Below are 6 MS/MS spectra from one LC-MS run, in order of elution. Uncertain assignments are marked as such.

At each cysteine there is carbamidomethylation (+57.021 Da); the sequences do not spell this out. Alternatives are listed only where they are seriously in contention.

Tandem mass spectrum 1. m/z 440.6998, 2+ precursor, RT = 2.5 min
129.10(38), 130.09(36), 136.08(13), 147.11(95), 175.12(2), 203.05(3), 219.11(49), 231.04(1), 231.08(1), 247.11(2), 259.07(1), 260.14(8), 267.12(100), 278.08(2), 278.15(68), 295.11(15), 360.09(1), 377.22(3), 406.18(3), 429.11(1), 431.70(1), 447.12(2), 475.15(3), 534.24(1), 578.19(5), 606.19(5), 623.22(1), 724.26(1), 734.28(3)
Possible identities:
  M[Oxidation]E[Dehydrated]ESMKK (0.55)
  M[Oxidation]EES[Dehydrated]MKK (0.20)
  M[Oxidation]EE[Dehydrated]SMKK (0.15)
Peak labels for the first candidate: 129.10 [y1-H2O]; 130.09 [y1-NH3]; 147.11 [y1]; 231.08 [a2]; 259.07 [b2]; 475.15 [b4]; 578.19 [a5]; 606.19 [b5]; 734.28 [b6]

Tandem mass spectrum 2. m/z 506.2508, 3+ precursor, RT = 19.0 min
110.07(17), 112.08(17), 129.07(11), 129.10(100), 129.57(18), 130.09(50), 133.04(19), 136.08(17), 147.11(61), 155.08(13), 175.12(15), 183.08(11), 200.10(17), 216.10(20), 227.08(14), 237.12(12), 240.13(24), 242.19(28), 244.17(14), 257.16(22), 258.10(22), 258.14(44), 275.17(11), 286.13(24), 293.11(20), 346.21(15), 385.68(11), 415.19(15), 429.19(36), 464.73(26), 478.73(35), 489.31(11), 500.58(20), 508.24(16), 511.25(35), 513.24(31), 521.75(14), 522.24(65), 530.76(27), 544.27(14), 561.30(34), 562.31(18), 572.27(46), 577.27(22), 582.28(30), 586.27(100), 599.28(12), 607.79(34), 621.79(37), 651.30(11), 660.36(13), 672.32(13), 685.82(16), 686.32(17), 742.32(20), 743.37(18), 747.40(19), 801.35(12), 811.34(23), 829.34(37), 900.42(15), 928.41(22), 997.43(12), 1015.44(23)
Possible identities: not identified

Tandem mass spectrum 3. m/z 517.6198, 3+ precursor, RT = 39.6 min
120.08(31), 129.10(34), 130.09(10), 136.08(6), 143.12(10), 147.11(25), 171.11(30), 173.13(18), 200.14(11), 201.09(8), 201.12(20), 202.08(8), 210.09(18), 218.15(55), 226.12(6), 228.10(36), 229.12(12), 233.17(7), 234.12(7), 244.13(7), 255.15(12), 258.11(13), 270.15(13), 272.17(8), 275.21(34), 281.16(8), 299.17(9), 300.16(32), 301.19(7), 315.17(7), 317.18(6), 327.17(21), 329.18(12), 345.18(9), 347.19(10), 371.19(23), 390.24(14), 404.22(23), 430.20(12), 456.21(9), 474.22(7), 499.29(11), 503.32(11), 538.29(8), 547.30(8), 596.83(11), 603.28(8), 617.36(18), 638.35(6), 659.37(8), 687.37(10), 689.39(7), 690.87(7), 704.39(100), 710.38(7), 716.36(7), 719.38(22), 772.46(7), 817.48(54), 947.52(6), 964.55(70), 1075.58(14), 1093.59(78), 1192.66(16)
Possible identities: unknown

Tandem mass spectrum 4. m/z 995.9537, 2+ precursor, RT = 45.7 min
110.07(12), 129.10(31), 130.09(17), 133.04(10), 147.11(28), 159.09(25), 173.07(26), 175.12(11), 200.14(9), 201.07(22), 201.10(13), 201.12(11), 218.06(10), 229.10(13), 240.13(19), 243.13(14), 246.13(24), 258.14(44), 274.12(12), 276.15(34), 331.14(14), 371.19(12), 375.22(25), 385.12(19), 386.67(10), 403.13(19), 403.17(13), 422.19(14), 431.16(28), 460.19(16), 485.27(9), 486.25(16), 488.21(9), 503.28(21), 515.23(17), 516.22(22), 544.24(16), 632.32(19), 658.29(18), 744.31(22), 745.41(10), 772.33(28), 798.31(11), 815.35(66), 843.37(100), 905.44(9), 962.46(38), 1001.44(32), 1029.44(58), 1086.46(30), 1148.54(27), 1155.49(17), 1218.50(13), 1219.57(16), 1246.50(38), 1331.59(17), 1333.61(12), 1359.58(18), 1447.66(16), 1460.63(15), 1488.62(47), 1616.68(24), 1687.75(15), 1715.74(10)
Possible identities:
  M[Oxidation]VS[Dehydrated]DINNAWGCLEQVEK (0.35)
  M[Oxidation]VSD[Dehydrated]INNAWGCLEQVEK (0.35)
  another sequence or form (0.30)
Peak labels for the first candidate: 129.10 [y1-H2O]; 130.09 [y1-NH3]; 133.04 [imm. C(cam)]; 147.11 [y1]; 159.09 [imm. W]; 218.06 [GC internal]; 229.10 [b2-H2O]; 243.13 [LE internal]; 246.13 [CL-CO internal]; 258.14 [y2-H2O]; 274.12 [CL internal]; 276.15 [y2]; 331.14 [GCL internal]; 371.19 [LEQ internal]; 375.22 [y3]; 431.16 [b4]; 460.19 [GCLE internal]; 485.27 [y4-H2O]; 486.25 [y4-NH3]; 503.28 [y4]; 544.24 [b5]; 632.32 [y5]; 658.29 [b6]; 745.41 [y6]; 772.33 [b7]; 843.37 [b8]; 905.44 [y7]; 962.46 [y8]; 1001.44 [a9]; 1029.44 [b9]; 1086.46 [b10]; 1148.54 [y9]; 1218.50 [a11]; 1219.57 [y10]; 1246.50 [b11]; 1331.59 [a12]; 1333.61 [y11]; 1359.58 [b12]; 1447.66 [y12]; 1460.63 [a13]; 1488.62 [b13]; 1616.68 [b14]; 1687.75 [a15]; 1715.74 [b15]

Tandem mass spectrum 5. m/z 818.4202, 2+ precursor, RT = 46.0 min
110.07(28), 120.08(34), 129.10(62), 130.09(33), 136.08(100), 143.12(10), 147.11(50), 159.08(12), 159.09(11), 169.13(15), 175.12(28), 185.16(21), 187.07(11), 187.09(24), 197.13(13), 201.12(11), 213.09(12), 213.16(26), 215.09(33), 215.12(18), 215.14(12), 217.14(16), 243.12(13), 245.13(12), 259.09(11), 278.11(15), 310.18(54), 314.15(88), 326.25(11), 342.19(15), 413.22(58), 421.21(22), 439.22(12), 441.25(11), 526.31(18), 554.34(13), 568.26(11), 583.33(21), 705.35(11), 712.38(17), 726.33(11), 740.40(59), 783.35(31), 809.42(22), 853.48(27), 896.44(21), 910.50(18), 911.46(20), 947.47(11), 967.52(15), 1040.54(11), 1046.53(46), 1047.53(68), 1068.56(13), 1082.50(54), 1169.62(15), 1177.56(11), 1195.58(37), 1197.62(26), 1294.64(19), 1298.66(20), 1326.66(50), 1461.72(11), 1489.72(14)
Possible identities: no reliable match

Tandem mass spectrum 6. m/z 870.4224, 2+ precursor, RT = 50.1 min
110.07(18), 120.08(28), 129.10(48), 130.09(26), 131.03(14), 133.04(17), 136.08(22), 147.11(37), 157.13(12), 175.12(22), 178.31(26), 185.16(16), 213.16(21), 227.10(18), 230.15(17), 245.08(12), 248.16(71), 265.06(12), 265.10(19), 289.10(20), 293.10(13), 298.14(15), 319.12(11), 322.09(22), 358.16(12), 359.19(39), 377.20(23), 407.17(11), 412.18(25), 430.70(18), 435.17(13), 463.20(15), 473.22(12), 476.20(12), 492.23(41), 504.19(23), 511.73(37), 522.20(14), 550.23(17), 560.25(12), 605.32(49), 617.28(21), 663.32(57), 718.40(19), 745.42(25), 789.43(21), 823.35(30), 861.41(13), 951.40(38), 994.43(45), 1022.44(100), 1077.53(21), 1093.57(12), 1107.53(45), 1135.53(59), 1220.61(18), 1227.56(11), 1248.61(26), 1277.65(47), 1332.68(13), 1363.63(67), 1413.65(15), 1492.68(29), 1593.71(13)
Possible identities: none found

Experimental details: Organism of origin: Homo sapiens. HEK293T cells overexpressing Flag-tagged Amuc_2172 or control vector; anti-Flag magnetic bead immunoprecipitation; LC-MS/MS on Orbitrap Fusion Lumos. Experimental condition: strain: HEK293T; material: cells; genotype: control vector; treatment: control (empty vector); extract: anti-Flag immunoprecipitation. Digested with trypsin. Instrument and fragmentation method: Orbitrap Fusion Lumos, HCD.